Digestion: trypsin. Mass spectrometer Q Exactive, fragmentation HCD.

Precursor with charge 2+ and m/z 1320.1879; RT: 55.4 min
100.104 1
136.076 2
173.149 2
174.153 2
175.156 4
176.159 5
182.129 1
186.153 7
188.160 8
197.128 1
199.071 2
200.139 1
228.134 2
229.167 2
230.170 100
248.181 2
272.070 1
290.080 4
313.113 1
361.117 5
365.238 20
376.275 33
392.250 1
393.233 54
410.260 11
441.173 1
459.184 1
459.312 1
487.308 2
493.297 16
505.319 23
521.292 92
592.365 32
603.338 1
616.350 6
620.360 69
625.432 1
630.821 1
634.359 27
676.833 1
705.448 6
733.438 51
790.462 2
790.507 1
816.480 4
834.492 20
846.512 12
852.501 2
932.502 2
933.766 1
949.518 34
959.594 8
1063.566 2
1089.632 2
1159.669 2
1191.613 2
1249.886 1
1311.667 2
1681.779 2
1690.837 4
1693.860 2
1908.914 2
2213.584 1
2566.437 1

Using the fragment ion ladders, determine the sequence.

The precursor, m/z 1320.1879 with charge state 2+, has neutral mass 2638.361 Da.

y ladder as read from the C-terminus, with water plus a proton (19.018) as the base:
y1 376.275: +357.257 = K(+229.16)
y2 505.319: +129.044 = E
y3 634.359: +129.040 = E
y5 846.512: +212.153 = a gap that may be L/I + V (this step gives no order)
y6 959.594: +113.082 = L/I
y8 1159.669: +200.075 = a gap that may be A + E (this step gives no order)
y? 1690.837: +531.168 = a gap (residues unknown)
Intact peptide (MH+) less the final y ion: 948.53 = a gap (residues unknown)

b ions: N-terminus first, starting mass one proton (1.007):
b1 393.233: +392.226 = Y with the terminal +229.16
b2 521.292: +128.059 = Q
b3 620.360: +99.068 = V
b4 733.438: +113.078 = L/I
b5 834.492: +101.054 = T
b6 949.518: +115.026 = tentatively D
b? 1063.566: +114.048 = tentatively N, or G + G
b? 1191.613: +128.047 = Q

From b 1191.613, y 1159.669 and the neutral mass: 289.09 = a gap (residues unknown)

Reading, N- to C-terminus: [TMT6plex]-YQVLT<gap 115.026><gap 114.048>Q<gap 289.09><gap 200.075>L<gap 212.153>EEK[TMT6plex] (unresolved stretches are given as masses). Leu and Ile weigh the same, so both are written L.

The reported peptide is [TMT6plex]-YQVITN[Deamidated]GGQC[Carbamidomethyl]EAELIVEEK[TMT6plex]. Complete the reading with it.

- N[Deamidated]: calculated 115.027, observed 115.026
- GG: calculated 114.043, observed 114.048
- C[Carbamidomethyl]E: calculated 289.073, observed 289.09
- AE: calculated 200.080, observed 200.075
- IV: calculated 212.152, observed 212.153
The peptide's calculated mass is 2638.357 Da.

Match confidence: 0.99
Explained peaks:
| m/z | ion |
|---|---|
| 136.076 | imm(Y) |
| 200.139 | internal QV-CO |
| 228.134 | internal QV |
| 230.170 | tag ion |
| 272.070 | internal C[Carbamidomethyl]E-H2O |
| 290.080 | internal C[Carbamidomethyl]E |
| 361.117 | internal C[Carbamidomethyl]EA |
| 365.238 | a1 |
| 376.275 | y1 |
| 393.233 | b1 |
| 487.308 | y2-H2O |
| 493.297 | a2 |
| 505.319 | y2 |
| 521.292 | b2 |
| 592.365 | a3 |
| 603.338 | b3-NH3 |
| 616.350 | y3-H2O |
| 620.360 | b3 |
| 634.359 | y3 |
| 705.448 | a4 |
| 733.438 | b4 |
| 816.480 | b5-H2O |
| 834.492 | b5 |
| 846.512 | y5 |
| 949.518 | b6 |
| 959.594 | y6 |
| 1063.566 | b8 |
| 1159.669 | y8 |
| 1191.613 | b9 |
| 1311.667 | precursor-NH3 2+ |
| 1690.837 | y13 |